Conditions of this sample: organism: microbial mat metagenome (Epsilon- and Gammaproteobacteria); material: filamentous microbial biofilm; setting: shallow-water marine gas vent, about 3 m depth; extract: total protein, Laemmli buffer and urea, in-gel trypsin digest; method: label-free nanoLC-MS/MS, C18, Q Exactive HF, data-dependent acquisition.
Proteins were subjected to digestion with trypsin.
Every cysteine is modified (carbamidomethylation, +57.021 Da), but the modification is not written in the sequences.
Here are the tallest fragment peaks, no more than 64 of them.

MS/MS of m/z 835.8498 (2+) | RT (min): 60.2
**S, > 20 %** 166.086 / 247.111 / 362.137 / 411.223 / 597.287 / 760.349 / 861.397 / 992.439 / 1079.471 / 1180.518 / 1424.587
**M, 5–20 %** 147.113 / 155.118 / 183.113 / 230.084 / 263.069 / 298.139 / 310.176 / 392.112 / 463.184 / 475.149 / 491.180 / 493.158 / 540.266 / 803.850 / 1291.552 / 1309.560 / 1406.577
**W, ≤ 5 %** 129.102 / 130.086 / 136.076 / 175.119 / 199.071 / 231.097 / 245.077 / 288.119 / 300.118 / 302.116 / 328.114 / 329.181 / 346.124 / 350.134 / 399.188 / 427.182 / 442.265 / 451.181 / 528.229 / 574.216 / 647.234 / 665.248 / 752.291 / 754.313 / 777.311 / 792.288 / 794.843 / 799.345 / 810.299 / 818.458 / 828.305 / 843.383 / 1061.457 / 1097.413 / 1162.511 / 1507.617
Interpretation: VM(ox)DETSMTYGETYK (confident, 99%)
Modified residues: oxidation on M2 | Theoretical neutral mass: 1669.6851 Da | Mass error: -0.1 ppm | Share of listed intensity explained: 75% | Cleavages seen: 12 of 13 | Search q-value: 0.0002 | Measured neutral mass: 1669.685 Da
Annotated peaks:
y1-H2O 129.102
y1-NH3 130.086
imm. Y 136.076
y1 147.113
b2-CH4SO 183.113
ET internal 231.097
DE internal 245.077
b2 247.111
M(ox)D internal 263.069
GET internal 288.119
b3-CH4SO 298.139
y2 310.176
DET-H2O internal 328.114
DET internal 346.124
YGE internal 350.134
b3 362.137
M(ox)DE internal 392.112
y3 411.223
b4-CH4SO 427.182
TYGE internal 451.181
a4 463.184
b4 491.180
M(ox)DET internal 493.158
b5-CH4SO 528.229
y4 540.266
b5-H2O 574.216
y5 597.287
y6 760.349
y13-H2O(2+) 777.311
b7-H2O 792.288
precursor-CH4SO(2+) 803.850
b7 810.299
y7-H2O 843.383
y7 861.397
y8 992.439
y9-H2O 1061.457
y9 1079.471
y10-H2O 1162.511
y10 1180.518
y11-H2O 1291.552
y11 1309.560
y12-H2O 1406.577
y12 1424.587
y13-CH4SO 1507.617